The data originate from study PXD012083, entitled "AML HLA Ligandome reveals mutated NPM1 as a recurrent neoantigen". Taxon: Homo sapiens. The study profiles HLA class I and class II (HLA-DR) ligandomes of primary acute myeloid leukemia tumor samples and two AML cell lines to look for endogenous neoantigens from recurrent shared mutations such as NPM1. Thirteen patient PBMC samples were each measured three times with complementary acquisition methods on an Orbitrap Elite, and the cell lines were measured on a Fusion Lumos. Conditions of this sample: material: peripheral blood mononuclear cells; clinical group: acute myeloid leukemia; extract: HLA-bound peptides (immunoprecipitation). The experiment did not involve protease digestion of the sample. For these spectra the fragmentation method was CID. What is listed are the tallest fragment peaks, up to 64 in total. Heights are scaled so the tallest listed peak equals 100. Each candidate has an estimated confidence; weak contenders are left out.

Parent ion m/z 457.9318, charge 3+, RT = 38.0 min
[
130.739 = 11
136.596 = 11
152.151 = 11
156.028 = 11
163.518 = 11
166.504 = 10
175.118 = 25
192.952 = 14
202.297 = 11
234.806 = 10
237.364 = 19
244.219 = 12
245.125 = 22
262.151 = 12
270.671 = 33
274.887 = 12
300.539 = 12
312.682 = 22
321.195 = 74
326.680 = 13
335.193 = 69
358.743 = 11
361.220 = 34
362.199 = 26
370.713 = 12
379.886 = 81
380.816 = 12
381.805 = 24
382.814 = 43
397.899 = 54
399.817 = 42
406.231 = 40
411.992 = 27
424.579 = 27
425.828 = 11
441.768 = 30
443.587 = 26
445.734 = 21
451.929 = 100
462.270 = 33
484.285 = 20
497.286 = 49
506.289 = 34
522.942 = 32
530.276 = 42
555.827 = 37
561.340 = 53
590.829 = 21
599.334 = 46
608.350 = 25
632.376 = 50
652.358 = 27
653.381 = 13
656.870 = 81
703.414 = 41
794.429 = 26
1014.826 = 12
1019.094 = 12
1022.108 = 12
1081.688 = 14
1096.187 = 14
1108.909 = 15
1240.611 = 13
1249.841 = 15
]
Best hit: RRLNEAAVTVSR (confident)
Modifications: none
Error: -0.5 ppm
Bond coverage: 9 of 11
Organism: Homo sapiens
Measured neutral mass: 1370.774 Da
Residues whose order the peaks leave open: R2-N4
Annotation: 175.118 y1 | 245.125 y2-NH3 | 262.151 y2 | 270.671 b4^2 | 326.680 b5-NH3^2 | 335.193 b5^2 | 361.220 y3 | 362.199 b6-NH3^2 | 370.713 b6^2 | 406.231 b7^2 | 451.929 precursor-H2O^3 | 462.270 y4 | 497.286 b9-H2O^2 | 506.289 b9^2 | 555.827 b10^2 | 561.340 y5 | 590.829 b11-NH3^2 | 599.334 b11^2 | 608.350 y11^2 | 632.376 y6 | 652.358 b5-NH3 | 703.414 y7 | 794.429 b7-NH3